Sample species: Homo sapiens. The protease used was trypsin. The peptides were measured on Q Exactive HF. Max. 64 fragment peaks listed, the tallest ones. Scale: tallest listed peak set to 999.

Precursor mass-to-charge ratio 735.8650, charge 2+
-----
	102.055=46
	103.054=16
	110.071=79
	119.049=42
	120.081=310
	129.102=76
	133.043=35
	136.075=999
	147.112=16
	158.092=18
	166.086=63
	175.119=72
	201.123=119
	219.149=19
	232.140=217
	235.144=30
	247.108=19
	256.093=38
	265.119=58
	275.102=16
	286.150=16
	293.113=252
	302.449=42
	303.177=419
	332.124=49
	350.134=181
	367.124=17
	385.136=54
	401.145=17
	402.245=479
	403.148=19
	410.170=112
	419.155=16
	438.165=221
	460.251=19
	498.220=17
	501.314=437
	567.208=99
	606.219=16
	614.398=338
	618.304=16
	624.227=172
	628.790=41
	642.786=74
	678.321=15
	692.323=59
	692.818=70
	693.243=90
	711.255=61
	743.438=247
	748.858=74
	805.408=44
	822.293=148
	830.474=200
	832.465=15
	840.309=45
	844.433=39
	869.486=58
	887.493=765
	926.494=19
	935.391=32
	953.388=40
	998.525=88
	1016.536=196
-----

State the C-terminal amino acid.
It is arginine (R).

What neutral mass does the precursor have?
In daltons, 1469.715, from (m/z − 1.00728) × 2.

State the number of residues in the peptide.
13 residues in total.

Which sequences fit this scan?
QYYEGSEIVVAGR
Assignment confidence: 0.99
Other candidates: none in contention

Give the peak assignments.
Imm-Y = 136.075, y9+ = 887.493, y4+ = 402.245, y5+ = 501.314, y3+ = 303.177, y6+ = 614.398, internal YE = 293.113, y7+ = 743.438, b3-NH3+ = 438.165, y2+ = 232.140, y8+ = 830.474, y10+ = 1016.536, internal YEG = 350.134, b5-NH3+ = 624.227, b4-NH3+ = 567.208, y10-H2O+ = 998.525, y1+ = 175.119, b6-NH3+ = 711.255, internal YE-CO = 265.119, y9-H2O+ = 869.486, internal YEG-H2O = 332.124, Imm-E = 102.055, b7-NH3+ = 840.309, b8-NH3+ = 953.388, internal EGSE = 403.148, y1-NH3+ = 158.092, b2-NH3+ = 275.102, y3-NH3+ = 286.150

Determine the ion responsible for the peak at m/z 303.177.
m/z 303.177 is identified as y3+, representing the last 3 residues (AGR), charge 1+.

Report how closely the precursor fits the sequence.
Compared with the calculated m/z (735.8648), the error amounts to +0.3 ppm.

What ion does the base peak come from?
The ion observed at m/z 136.075 is Imm-Y. It represents the immonium ion of tyrosine.